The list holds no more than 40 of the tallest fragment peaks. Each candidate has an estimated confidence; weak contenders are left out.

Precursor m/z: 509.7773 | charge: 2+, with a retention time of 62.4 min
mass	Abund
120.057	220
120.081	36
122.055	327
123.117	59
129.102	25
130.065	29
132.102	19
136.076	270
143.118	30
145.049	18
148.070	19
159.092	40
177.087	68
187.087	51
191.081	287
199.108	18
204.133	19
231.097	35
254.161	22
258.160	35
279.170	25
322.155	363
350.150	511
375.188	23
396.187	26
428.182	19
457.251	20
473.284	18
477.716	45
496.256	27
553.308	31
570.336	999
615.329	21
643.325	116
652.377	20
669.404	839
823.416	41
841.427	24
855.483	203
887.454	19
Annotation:
  132.10 y1 +L
  473.28 y4 +RNA
  570.34 y5 +P
  669.40 y6 +V
  855.48 y7 +W
  350.15 b2 +YW
  887.45 b7
  553.31 y5-NH3
  652.38 y6-NH3
  322.16 a2
  254.16 internal PR
  136.08 immonium Y
  159.09 immonium W
Sequence: YWVPRNAL
Conf.: 99%
Other possibilities: -
Modified residues: none
Calculated mass: 1017.5396 Da
Precursor error: +0.4 ppm
Bonds covered: 5 of 7
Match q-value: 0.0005
From protein: HLA class II histocompatibility antigen, DM alpha chain (HLA-DMA, P28067)
Order not shown by the fragments: R5-A7
Apparently also in the isolation window: KGYFFPTSA, 2+, precursor 509.26. Ions: y2 177.09, y4 375.19, b4 496.26, b5 643.33, b7 841.43

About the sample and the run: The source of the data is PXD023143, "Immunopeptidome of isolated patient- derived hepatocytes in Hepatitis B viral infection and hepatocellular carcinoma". Species sampled: Homo sapiens. Sample details: extract: HLA-I bound peptides (immunoprecipitation). Note that the peptides were measured with no protease digestion. Acquired on Orbitrap Fusion Lumos with HCD.